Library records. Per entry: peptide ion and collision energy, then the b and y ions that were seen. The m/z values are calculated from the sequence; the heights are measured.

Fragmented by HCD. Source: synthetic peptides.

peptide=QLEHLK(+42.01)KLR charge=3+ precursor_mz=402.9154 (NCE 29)
- 175.119:0.35 (y1)
- 208.653:0.03 (y3(2+))
- 242.150:0.01 (b2)
- 288.203:0.44 (y2)
- 293.705:0.21 (y4(2+))
- 350.247:0.49 (y5(2+))
- 416.298:0.73 (y3)
- 418.777:1.00 (y6(2+))
- 483.298:0.50 (y7(2+))
- 516.814:0.02 (b8(2+))
- 539.840:0.24 (y8(2+))
- 586.404:0.71 (y4)
- 621.336:0.19 (b5)
- 699.488:0.49 (y5)
- 836.547:0.04 (y6)

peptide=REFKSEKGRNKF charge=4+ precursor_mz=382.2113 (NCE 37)
- 166.086:0.25 (y1)
- 286.151:1.00 (b2)
- 294.181:0.04 (y2)
- 324.677:0.08 (b5(2+))
- 373.540:0.02 (b9(3+))
- 375.224:0.12 (y6(2+))
- 389.198:0.05 (b6(2+))
- 408.224:0.03 (y3)
- 411.555:0.03 (b10(3+))
- 433.219:0.41 (b3)
- 439.746:0.03 (y7(2+))
- 453.246:0.04 (b7(2+))
- 454.253:0.03 (b11(3+))
- 483.262:0.11 (y8(2+))
- 547.309:0.04 (y9(2+))
- 561.314:0.22 (b4)
- 616.828:0.04 (b10(2+))
- 621.347:0.39 (y5)
- 749.442:0.21 (y6)
- 777.389:0.04 (b6)
- 878.484:0.03 (y7)
- 965.516:0.05 (y8)

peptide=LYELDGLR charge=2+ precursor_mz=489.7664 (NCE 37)
- 175.119:0.35 (y1)
- 277.155:0.21 (b2)
- 288.203:0.02 (y2)
- 345.224:1.00 (y3)
- 406.197:0.04 (b3)
- 460.251:0.25 (y4)
- 573.336:0.54 (y5)
- 702.378:0.94 (y6)
- 865.441:0.36 (y7)

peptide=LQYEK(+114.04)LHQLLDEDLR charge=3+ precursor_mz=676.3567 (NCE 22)
- 175.119:0.02 (y1)
- 242.150:0.26 (b2)
- 288.203:0.13 (y2)
- 405.213:0.02 (b3)
- 532.273:0.02 (y4)
- 569.796:0.03 (y9(2+))
- 577.801:0.03 (b8(2+))
- 626.338:0.04 (y10(2+))
- 634.343:0.04 (b9(2+))
- 647.299:0.04 (y5)
- 690.885:0.02 (b10(2+))
- 747.407:0.05 (y11(2+))
- 748.399:0.02 (b11(2+))
- 760.384:0.04 (y6)
- 811.928:0.09 (y12(2+))
- 812.920:0.02 (b12(2+))
- 870.434:0.15 (b13(2+))
- 873.468:0.02 (y7)
- 893.460:1.00 (y13(2+))
- 957.489:0.06 (y14(2+))

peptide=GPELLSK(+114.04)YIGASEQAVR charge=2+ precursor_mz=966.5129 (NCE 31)
- 155.081:0.10 (b2)
- 175.119:0.11 (y1)
- 274.187:0.05 (y2)
- 284.124:0.37 (b3)
- 345.224:0.03 (y3)
- 397.208:0.26 (b4)
- 473.283:0.06 (y4)
- 510.292:0.18 (b5)
- 597.324:0.07 (b6)
- 602.326:0.05 (y5)
- 668.354:0.02 (y11(2+))
- 689.358:0.19 (y6)
- 711.870:0.05 (y12(2+))
- 760.395:0.19 (y7)
- 768.412:0.07 (y13(2+))
- 817.416:1.00 (y8)
- 824.954:0.05 (y14(2+))
- 839.462:0.18 (b7)
- 889.476:0.03 (y15(2+))
- 930.500:0.55 (y9)
- 938.002:0.04 (y16(2+))
- 1002.525:0.18 (b8)
- 1093.564:0.72 (y10)
- 1115.609:0.18 (b9)
- 1172.631:0.04 (b10)
- 1243.668:0.04 (b11)
- 1335.702:0.21 (y11)
- 1422.734:0.59 (y12)
- 1535.818:0.17 (y13)

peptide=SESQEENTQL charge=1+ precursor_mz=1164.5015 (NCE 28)
- 217.082:0.17 (b2)
- 260.160:0.20 (y2)
- 361.208:0.10 (y3)
- 432.173:0.22 (b4)
- 475.251:0.12 (y4)
- 561.215:0.51 (b5)
- 604.294:0.15 (y5)
- 690.258:0.48 (b6)
- 733.336:0.16 (y6)
- 804.301:0.38 (b7)
- 905.348:1.00 (b8)
- 948.427:0.11 (y8)
- 1033.407:0.29 (b9)

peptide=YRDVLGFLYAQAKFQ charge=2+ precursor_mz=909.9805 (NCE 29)
- 147.076:0.08 (y1)
- 294.145:0.29 (y2)
- 320.172:0.04 (b2)
- 422.240:0.35 (y3)
- 426.224:0.02 (b7(2+))
- 435.199:0.08 (b3)
- 482.766:0.07 (b8(2+))
- 493.277:0.22 (y4)
- 534.267:0.06 (b4)
- 564.298:0.08 (b9(2+))
- 599.816:0.08 (b10(2+))
- 621.336:0.09 (y5)
- 647.351:0.16 (b5)
- 663.846:0.06 (b11(2+))
- 692.373:0.12 (y6)
- 699.364:0.10 (b12(2+))
- 704.373:0.06 (b6)
- 763.412:0.12 (b13(2+))
- 828.449:0.16 (y14(2+))
- 836.946:1.00 (b14(2+))
- 851.441:0.20 (b7)
- 855.436:0.09 (y7)
- 964.525:0.34 (b8)
- 968.520:0.05 (y8)
- 1115.588:0.01 (y9)
- 1127.588:0.26 (b9)
- 1172.610:0.05 (y10)
- 1198.625:0.26 (b10)
- 1285.694:0.02 (y11)
- 1326.684:0.34 (b11)
- 1384.762:0.01 (y12)
- 1397.721:0.42 (b12)
- 1499.789:0.02 (y13)
- 1525.816:0.13 (b13)

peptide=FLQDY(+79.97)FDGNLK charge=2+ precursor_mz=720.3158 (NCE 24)
- 147.113:0.06 (y1)
- 260.197:0.05 (y2)
- 261.160:0.27 (b2)
- 374.240:0.01 (y3)
- 389.218:0.15 (b3)
- 431.261:0.12 (y4)
- 504.245:0.07 (b4)
- 546.288:0.10 (y5)
- 590.240:1.00 (y9(2+))
- 646.782:0.26 (y10(2+))
- 693.357:0.22 (y6)
- 747.275:0.06 (b5)
- 894.343:0.02 (b6)
- 936.386:0.14 (y7)
- 1009.370:0.04 (b7)
- 1051.413:0.49 (y8)
- 1179.472:0.11 (y9)
- 1292.556:0.02 (y10)
- 1293.519:0.03 (b10)

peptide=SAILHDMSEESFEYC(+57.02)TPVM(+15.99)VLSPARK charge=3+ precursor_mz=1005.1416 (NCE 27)
- 272.160:0.47 (b3)
- 471.304:0.53 (y4)
- 522.303:0.39 (b5)
- 557.326:0.89 (y10(2+))
- 558.336:0.64 (y5)
- 607.850:0.39 (y11(2+))
- 637.330:0.22 (b6)
- 671.420:0.33 (y6)
- 687.865:0.25 (y12(2+))
- 738.819:0.44 (b13(2+))
- 768.371:0.17 (b7)
- 769.397:0.39 (y13(2+))
- 770.488:0.17 (y7)
- 907.452:0.14 (y15(2+))
- 917.524:0.25 (y8)
- 1015.490:0.17 (y17(2+))
- 1113.645:1.00 (y10)
- 1123.527:0.11 (y19(2+))
- 1189.047:0.22 (y20(2+))
- 1200.520:0.33 (b11)
- 1214.693:0.28 (y11)
- 1246.561:0.56 (y21(2+))
- 1315.090:0.72 (y22(2+))
- 1347.589:0.17 (b12)
- 1371.632:0.28 (y23(2+))
- 1374.723:0.39 (y12)
- 1476.631:0.67 (b13)
- 1537.786:0.25 (y13)

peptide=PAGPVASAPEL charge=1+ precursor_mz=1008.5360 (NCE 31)
- 169.097:0.04 (b2)
- 226.119:0.26 (b3)
- 323.171:0.10 (b4)
- 358.197:0.45 (y3)
- 422.240:0.88 (b5)
- 429.234:0.12 (y4)
- 493.277:1.00 (b6)
- 580.309:0.44 (b7)
- 651.346:0.78 (b8)
- 783.425:0.07 (y8)
- 840.446:0.09 (y9)
- 877.441:0.13 (b10)

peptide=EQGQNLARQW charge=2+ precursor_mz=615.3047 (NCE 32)
- 205.097:0.17 (y1)
- 258.108:0.14 (b2)
- 333.156:0.05 (y2)
- 449.230:0.03 (b8(2+))
- 489.257:0.38 (y3)
- 560.294:0.83 (y4)
- 673.378:0.41 (y5)
- 787.421:0.69 (y6)
- 897.454:0.07 (b8)
- 915.480:0.14 (y7)
- 972.501:1.00 (y8)
- 1025.512:0.04 (b9)